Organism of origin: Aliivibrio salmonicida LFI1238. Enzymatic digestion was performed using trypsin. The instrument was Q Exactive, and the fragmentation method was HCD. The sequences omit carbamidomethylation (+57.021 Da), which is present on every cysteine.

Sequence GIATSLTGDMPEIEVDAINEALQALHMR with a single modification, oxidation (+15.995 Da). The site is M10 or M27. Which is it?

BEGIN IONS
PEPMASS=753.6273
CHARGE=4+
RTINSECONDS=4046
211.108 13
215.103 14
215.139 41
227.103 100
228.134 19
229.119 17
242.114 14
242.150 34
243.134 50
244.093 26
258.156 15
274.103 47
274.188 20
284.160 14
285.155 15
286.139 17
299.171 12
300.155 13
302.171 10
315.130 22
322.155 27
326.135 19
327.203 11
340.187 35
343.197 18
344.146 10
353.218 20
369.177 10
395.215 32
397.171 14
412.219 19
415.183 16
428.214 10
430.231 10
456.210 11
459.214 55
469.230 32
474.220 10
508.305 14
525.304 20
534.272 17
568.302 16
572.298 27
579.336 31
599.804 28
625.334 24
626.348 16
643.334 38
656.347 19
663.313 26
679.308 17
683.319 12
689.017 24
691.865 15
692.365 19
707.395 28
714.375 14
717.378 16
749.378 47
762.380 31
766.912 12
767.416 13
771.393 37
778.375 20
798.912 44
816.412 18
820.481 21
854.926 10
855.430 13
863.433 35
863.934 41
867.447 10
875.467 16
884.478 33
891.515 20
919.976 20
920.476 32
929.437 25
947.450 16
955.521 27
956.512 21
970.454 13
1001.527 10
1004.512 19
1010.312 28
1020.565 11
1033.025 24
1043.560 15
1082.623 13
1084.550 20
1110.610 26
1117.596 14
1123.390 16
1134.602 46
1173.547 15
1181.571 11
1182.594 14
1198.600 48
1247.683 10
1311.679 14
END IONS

Localization to M27 is in line with y3+ at 459.214, y14++ at 798.912 and y10+ at 1198.600; localization to M10 is not. Modification site M27, peptide GIATSLTGDMPEIEVDAINEALQALHM(+15.99)R.

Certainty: 99%
Labelled peaks: y2+ 322.155, y3+ 459.214, y4+ 572.298, y5+ 643.334, y6+ 771.393, y7+ 884.478, y8+ 955.521, y9+ 1084.550, y10+ 1198.600, y10++ 599.804, y11+ 1311.679, y11++ 656.347, y12++ 691.865, y13++ 749.378, y14++ 798.912, y15++ 863.433, y16++ 919.976, y18++ 1033.025, y18+++ 689.017, b3+ 242.150, b4+ 343.197, b5+ 430.231, b9+ 816.412, b10+ 947.450, b12+ 1173.547, y2-CH4SO+ 258.156, y3-CH4SO+ 395.215, y5-CH4SO+ 579.336, y6-CH4SO+ 707.395, y7-CH4SO+ 820.481, y7-NH3+ 867.447, y8-CH4SO+ 891.515, y9-CH4SO+ 1020.565, y9-NH3++ 534.272, y10-CH4SO+ 1134.602, y10-NH3+ 1181.571, y11-CH4SO+ 1247.683, y13-CH4SO++ 717.378, y14-CH4SO++ 766.912, y15-NH3++ 854.926, b5-H2O+ 412.219, b6-H2O+ 525.304, b7-H2O+ 626.348, b10-H2O+ 929.437, internal TGD 274.103, internal TSL-H2O 284.160, internal VDA 286.139, internal AIN 299.171, internal DAI 300.155, internal TSL 302.171, internal NEA 315.130, internal EVD-H2O 326.135, internal PEI 340.187, internal EVD 344.146, internal EVDA 415.183, internal AINE 428.214, internal PEIE 469.230, internal PEIEV 568.302, y12++ M+1 692.365, y14-CH4SO++ M+1 767.416, y15-NH3++ M+1 855.430, y15++ M+1 863.934, y16++ M+1 920.476